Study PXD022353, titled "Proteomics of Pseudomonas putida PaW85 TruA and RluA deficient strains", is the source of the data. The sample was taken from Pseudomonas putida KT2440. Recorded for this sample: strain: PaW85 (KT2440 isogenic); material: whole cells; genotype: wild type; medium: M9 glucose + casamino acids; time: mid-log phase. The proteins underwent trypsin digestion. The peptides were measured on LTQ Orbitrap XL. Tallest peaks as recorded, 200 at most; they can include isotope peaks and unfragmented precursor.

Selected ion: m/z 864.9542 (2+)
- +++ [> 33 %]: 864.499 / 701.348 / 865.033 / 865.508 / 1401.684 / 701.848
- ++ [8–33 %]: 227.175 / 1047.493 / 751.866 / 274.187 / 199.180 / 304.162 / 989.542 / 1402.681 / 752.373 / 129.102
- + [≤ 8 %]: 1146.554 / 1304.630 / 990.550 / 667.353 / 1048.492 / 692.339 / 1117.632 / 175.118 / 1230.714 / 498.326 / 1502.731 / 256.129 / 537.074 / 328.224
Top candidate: IITPGTVSDEALLDER
ID confidence: strong, 90%
Competing matches: none found
Elemental formula: C74H125N19O28 | Calculated mass: 1727.8941 Da | Explained intensity: 55% | Source protein: DNA mismatch repair protein MutS (mutS, Q88ME7) | Order not shown by the fragments: G5-T6, S8-D14
Ions assigned: y1 = 175.118; a2 = 199.180; b2 = 227.175; int. TPG = 256.129; y2 = 304.162; b3 = 328.224; y13-H2O++ = 692.339; y13++ = 701.348; y13++ iso1 = 701.848; y14++ = 751.866; y14++ iso1 = 752.373; y9 = 1047.493; y9 iso1 = 1048.492; y10 = 1146.554; y12 = 1304.630; y13 = 1401.684; y13 iso1 = 1402.681; y14 = 1502.731